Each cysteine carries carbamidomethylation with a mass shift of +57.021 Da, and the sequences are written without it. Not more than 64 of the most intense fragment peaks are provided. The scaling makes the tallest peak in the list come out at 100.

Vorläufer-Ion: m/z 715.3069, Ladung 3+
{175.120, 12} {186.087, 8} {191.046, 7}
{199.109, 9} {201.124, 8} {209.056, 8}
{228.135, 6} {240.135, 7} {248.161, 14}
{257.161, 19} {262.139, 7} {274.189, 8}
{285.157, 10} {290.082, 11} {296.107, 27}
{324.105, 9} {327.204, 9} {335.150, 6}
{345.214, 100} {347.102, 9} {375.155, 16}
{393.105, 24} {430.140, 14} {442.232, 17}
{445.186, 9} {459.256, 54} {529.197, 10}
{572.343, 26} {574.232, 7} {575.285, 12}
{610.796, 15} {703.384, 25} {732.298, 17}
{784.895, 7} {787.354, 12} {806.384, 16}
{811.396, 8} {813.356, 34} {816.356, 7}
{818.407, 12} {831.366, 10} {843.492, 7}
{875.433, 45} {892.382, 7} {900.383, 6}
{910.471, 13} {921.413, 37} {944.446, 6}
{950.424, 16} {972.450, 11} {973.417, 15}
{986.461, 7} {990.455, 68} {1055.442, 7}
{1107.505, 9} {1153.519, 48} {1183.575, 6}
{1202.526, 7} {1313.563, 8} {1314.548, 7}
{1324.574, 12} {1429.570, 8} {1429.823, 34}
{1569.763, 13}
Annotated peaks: 186.087 b3, 199.109 int(PT), 201.124 int(TV), 228.135 int(LN), 248.161 y2, 257.161 a4, 285.157 b4, 290.082 int(CE), 327.204 y3-H2O, 345.214 y3, 347.102 int(CEG), 442.232 y4-NH3, 445.186 b5, 459.256 y4, 572.343 y5, 574.232 b6, 703.384 y6, 732.298 b8, 813.356 b9-H2O, 818.407 y7, 831.366 b9, 875.433 y8, 972.450 y9-H2O, 973.417 y9-NH3, 990.455 y9, 1153.519 y10, 1313.563 y11
Leading candidate: AGGVCEGTVCYS(+27.99)GDMLNPTK
P(correct): 90%
Theoretical neutral mass: 2142.9020 Da
Share of listed intensity explained: 58%
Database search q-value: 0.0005
Neutral mass: 2142.899 Da
Order taken from the database: A1-G3, G7-T8, T19-K20

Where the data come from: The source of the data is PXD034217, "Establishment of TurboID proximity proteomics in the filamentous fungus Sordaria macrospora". Sampled organism(s): Sordaria macrospora. Sample details: material: mycelium; medium: Sordaria Westergaard's medium with 50 nM biotin and 40 mg/L arginine; time: 4 days growth; treatment: biotin boost 10 µM, 30 min; extract: biotin affinity purification (Strep-Tactin). Digestion: trypsin. Recorded on Q Exactive HF. The peak lists were processed by MaxQuant, which moves fragments of known charge to their 1+ m/z.